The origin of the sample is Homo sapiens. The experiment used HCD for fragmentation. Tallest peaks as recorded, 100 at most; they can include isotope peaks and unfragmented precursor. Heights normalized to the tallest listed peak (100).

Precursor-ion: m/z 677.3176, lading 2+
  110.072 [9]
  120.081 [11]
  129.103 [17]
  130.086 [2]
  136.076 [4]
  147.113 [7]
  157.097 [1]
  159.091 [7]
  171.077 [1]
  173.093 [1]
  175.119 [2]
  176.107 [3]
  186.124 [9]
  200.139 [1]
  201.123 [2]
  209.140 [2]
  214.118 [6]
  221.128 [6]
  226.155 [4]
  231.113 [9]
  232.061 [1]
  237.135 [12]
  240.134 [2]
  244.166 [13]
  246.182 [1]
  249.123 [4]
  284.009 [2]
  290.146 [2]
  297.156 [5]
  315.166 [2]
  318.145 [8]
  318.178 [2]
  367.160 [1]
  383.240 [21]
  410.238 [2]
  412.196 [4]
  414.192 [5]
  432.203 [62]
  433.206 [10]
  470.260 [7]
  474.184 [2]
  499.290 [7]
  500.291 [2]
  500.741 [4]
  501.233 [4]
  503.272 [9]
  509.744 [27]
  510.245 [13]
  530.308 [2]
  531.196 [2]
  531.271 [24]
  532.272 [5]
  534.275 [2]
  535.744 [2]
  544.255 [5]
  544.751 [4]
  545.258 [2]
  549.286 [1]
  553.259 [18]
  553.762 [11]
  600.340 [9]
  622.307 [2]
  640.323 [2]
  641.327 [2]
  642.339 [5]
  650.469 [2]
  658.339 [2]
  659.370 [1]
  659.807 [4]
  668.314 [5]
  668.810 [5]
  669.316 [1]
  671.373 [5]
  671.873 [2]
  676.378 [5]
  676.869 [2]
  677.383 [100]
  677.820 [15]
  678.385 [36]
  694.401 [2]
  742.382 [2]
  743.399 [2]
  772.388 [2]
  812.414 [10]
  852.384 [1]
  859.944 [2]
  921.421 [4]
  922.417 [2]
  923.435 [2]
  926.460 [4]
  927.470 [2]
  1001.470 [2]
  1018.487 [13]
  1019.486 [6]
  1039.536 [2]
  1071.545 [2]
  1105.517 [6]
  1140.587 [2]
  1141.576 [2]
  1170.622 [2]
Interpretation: FTSPGSHHANGNK (high, 99%)
Modifications: none
Monoisotopic mass: 1352.6222 Da
Error: -1.1 ppm
Matched intensity: 30%
Backbone bonds with an ion: 6 of 12
Taxon: Homo sapiens
Observed mass: 1352.621 Da
Stretches of unproven order: F1-T2, G5-H7, H8-N10, G11-N12
Assigned peaks:
y1	147.11
y3	318.18
y6	640.32
y9	921.42
y10	1018.49
y10²⁺	509.74
y11	1105.52
y11²⁺	553.26
b2	249.12
y1-H2O	129.10
y1-NH3	130.09
y10-NH3	1001.47
y10-H2O²⁺	500.74
y10-NH3²⁺	501.23
y11-H2O²⁺	544.26
b2-H2O	231.11
b3-H2O	318.15
a2	221.13
precursor-H2O²⁺	668.31
immonium H	110.07
immonium F	120.08
y10²⁺ isotope	510.25
y11-H2O²⁺ isotope	544.75
y11-H2O²⁺ 2nd isotope	545.26
y11²⁺ isotope	553.76
y6 isotope	641.33
precursor-H2O²⁺ isotope	668.81
precursor-H2O²⁺ 2nd isotope	669.32
y9 isotope	922.42
y10 isotope	1019.49